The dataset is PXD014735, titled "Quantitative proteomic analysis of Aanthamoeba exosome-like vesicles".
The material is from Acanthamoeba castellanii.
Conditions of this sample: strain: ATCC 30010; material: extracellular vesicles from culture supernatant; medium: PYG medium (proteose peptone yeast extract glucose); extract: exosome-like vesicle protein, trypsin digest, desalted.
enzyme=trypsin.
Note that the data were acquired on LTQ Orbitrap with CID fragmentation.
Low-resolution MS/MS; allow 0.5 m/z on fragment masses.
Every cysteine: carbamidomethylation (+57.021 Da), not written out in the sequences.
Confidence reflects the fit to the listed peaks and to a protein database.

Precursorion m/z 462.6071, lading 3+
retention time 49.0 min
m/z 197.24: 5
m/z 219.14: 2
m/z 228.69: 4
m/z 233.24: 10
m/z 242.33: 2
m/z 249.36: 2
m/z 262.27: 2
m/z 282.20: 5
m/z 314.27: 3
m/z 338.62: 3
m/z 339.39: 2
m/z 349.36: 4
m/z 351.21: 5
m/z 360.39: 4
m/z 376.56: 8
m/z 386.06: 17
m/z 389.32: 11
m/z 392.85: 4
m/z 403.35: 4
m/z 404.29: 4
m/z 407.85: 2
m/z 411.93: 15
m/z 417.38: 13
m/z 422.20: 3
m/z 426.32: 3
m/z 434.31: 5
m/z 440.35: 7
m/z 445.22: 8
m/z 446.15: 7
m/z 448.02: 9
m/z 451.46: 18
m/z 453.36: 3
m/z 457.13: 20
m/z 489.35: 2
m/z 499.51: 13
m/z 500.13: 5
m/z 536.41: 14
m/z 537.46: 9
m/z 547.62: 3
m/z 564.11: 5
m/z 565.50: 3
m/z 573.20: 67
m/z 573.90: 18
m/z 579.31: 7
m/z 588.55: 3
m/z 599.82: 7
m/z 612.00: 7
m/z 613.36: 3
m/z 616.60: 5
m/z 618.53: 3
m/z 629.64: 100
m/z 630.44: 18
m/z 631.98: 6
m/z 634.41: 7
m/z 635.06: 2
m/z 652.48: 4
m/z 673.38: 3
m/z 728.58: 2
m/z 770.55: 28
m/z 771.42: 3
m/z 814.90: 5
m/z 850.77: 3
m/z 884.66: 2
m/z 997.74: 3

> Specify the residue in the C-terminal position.
Residue: arginine (R).

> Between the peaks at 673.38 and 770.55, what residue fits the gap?
The gap equals 97.17 and corresponds to proline (P), which has a residue mass of 97.05.

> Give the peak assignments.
{"536.41": "y(4)", "673.38": "y(5)", "770.55": "y(6)", "386.06": "y(6)^2", "573.20": "y(9)^2", "629.64": "y(10)^2", "242.33": "b(2)", "389.32": "y(3) or b(3)", "499.51": "y(8)^2 or b(8)^2", "771.42": "y(6)+i"}

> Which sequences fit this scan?
1. KLFNLPHFLTR - 99%

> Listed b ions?
b2.